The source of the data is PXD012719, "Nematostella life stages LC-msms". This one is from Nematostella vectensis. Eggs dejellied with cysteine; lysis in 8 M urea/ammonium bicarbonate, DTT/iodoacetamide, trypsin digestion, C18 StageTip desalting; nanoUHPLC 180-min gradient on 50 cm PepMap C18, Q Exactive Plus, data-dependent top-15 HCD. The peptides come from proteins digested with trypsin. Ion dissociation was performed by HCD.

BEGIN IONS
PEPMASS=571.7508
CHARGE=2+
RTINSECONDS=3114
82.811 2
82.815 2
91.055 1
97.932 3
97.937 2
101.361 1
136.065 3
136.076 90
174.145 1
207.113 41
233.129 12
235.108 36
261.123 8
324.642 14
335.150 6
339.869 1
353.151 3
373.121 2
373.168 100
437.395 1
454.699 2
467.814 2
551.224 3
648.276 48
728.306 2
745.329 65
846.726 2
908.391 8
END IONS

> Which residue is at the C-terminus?
Arginine, i.e. R.

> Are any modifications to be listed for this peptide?
Yes. Modification entry: carbamidomethylation on C8.

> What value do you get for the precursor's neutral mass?
1141.487 Da [(m/z − 1.00728) × 2].

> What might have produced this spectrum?
- AYYPPSEC[Carbamidomethyl]R | 99%

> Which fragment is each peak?
373.168  y6++
136.076  Imm-Y
745.329  y6
648.276  y5
207.113  a2
235.108  b2
324.642  y5++
233.129  internal-YP-CO
261.123  internal-YP
908.391  y7
335.150  y2
551.224  y4
454.699  y7++
728.306  y6-NH3

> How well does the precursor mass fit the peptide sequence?
Referenced to the computed m/z of 571.7504, the error is +0.7 ppm.

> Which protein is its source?
UMOD/GP2/OIT3-like D8C domain-containing protein (NEMVEDRAFT_v1g239786, A7RPI5), residues 40 to 48 (other genes whose proteins hold it: 4).

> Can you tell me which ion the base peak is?
m/z 373.168 corresponds to y6++, i.e. the last 6 residues (PPSECR), charge 2+.